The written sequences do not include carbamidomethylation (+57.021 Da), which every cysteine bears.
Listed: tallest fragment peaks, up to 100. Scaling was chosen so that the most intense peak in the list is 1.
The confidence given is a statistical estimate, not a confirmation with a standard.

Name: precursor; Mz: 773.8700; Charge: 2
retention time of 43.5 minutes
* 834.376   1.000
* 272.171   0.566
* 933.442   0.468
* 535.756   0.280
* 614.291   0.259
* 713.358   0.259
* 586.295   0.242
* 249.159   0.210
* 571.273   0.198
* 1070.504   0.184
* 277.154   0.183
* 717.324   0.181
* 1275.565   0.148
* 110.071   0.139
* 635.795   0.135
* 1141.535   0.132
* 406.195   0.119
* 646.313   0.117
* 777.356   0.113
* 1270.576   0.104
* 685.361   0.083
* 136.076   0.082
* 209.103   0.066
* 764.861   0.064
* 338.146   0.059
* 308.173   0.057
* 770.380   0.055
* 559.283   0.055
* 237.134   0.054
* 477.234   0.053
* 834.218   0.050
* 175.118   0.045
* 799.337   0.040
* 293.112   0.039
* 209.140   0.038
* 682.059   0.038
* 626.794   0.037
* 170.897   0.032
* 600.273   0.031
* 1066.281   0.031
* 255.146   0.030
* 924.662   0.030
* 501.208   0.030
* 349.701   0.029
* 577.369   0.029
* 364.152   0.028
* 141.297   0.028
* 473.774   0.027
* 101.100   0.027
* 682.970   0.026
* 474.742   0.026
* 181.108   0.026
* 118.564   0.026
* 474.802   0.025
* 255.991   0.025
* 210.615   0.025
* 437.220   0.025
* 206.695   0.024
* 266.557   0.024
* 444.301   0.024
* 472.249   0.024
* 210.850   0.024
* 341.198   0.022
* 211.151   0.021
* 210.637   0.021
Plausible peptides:
  IYEAHVGMSSAEPR, high, 99%
Molecular formula: C66H103N19O22S
Calculated mass: 1545.7246 Da
Intensity explained: 89%
Bond coverage: 12 of 13
Residues whose order the peaks leave open: A11-E12
Peak identities: 175.118: y_1; 272.171: y_2; 472.249: y_4; 559.283: y_5; 646.313: y_6; 777.356: y_7; 834.376: y_8; 933.442: y_9; 1070.504: y_10; 535.756: y_10++; 1141.535: y_11; 571.273: y_11++; 1270.576: y_12; 635.795: y_12++; 717.324: y_13++; 277.154: b_2; 406.195: b_3; 477.234: b_4; 614.291: b_5; 713.358: b_6; 770.380: b_7; 1275.565: b_12; 255.146: y_2-NH3; 626.794: y_12-H2O++; 249.159: a_2; 586.295: a_5; 685.361: a_6; 764.861: parent-H2O++; 181.108: internal-AH-CO; 209.103: internal-AH; 209.140: internal-HV-CO; 237.134: internal-HV; 293.112: internal-YE; 308.173: internal-AHV; 338.146: internal-EAH; 364.152: internal-YEA; 501.208: internal-YEAH; 110.071: immonium H; 136.076: immonium Y

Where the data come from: This one is from Marchantia polymorpha. Proteolysis was carried out with trypsin. The peptide ions were fragmented by HCD; the mass spectrometer was Q Exactive Plus.